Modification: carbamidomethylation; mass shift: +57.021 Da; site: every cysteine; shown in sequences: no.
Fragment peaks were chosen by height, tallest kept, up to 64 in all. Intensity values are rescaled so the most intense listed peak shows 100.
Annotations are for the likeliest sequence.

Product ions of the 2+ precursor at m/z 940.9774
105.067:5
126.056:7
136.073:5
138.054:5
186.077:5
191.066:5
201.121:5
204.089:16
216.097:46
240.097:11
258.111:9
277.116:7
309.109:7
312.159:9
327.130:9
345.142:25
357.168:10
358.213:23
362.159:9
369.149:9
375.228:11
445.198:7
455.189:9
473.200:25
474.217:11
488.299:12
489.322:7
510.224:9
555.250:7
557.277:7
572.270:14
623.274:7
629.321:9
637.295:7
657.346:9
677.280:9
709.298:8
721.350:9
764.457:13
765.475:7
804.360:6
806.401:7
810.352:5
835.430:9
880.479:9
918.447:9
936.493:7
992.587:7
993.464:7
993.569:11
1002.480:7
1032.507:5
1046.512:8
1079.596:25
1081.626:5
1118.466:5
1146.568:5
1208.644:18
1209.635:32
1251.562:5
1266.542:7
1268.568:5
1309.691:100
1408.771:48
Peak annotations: 375.228 (y(3) +EVK) | 488.299 (y(4) +L) | 764.457 (y(6) +YL) | 1079.596 (y(9) +SLD) | 1208.644 (y(10) +E) | 1309.691 (y(11) +T) | 1408.771 (y(12) +V) | 216.097 (b(2) +SQ) | 345.142 (b(3) +E) | 473.200 (b(4) +Q) | 572.270 (b(5) +V) | 1002.480 (b(9)) | 327.130 (b(3)-H2O) | 455.189 (b(4)-H2O) | 555.250 (b(5)-NH3) | 240.097 (internal-QE-H2O) | 258.111 (internal-QE) | 136.073 (immonium Y)
Putative peptide: SQEQVTESLDYLLEVK, very strong, 99%
Bonds covered: 10 of 15; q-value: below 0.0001; Observed mass: 1879.940 Da; Residues whose order the peaks leave open: S1-Q2, S8-L9, Y11-L12, E14-K16

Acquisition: Species of origin: Sus scrofa domesticus. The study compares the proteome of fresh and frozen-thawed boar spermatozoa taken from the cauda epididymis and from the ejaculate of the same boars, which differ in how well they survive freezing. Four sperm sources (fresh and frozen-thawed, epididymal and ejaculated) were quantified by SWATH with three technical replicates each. Recorded for this sample: material: spermatozoa. The digest was prepared with trypsin. The mass spectrometer was TripleTOF 5600.